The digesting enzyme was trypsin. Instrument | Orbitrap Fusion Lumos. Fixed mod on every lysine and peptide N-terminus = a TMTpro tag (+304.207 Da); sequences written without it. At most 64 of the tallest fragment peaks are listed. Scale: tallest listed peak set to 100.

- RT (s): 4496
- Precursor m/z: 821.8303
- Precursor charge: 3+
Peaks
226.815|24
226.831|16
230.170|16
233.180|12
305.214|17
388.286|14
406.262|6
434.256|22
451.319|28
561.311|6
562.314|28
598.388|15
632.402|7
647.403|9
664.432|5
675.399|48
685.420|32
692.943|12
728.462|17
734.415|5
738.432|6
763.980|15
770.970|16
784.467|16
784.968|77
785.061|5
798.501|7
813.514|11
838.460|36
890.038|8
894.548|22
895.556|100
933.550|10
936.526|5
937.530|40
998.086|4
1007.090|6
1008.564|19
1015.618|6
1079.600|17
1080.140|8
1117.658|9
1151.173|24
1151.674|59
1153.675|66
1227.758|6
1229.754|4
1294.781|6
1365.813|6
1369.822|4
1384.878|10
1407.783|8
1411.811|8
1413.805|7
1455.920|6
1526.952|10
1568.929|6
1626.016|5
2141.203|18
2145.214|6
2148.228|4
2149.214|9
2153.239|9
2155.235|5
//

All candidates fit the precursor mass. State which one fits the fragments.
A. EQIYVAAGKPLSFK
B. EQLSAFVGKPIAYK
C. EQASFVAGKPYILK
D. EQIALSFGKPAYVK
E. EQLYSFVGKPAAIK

The peptide is EQIYVAAGKPLSFK (A). Matched b and y ions: 27 for A, 16 for B, 5 for C, 6 for D and 9 for E.

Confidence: 99%
What each peak is: whole tag (305.214) | a1 (406.262) | b1 (434.256) | y1 (451.319) | b2 (562.314) | y2 (598.388) | int(AAGK) (632.402) | a3 (647.403) | y6^2+ (664.432) | b3 (675.399) | y3 (685.420) | y7^2+ (692.943) | y8^2+ (728.462) | y9^2+ (763.980) | b9^2+ (784.968) | y4 (798.501) | y10^2+ (813.514) | b4 (838.460) | b11^2+ (890.038) | y5 (895.556) | b12^2+ (933.550) | b5 (937.530) | b13-H2O^2+ (998.086) | b13^2+ (1007.090) | b6 (1008.564) | y13^2+ (1015.618) | b7 (1079.600) | y7 (1384.878) | y8 (1455.920) | y9 (1526.952) | b9 (1568.929) | y10 (1626.016)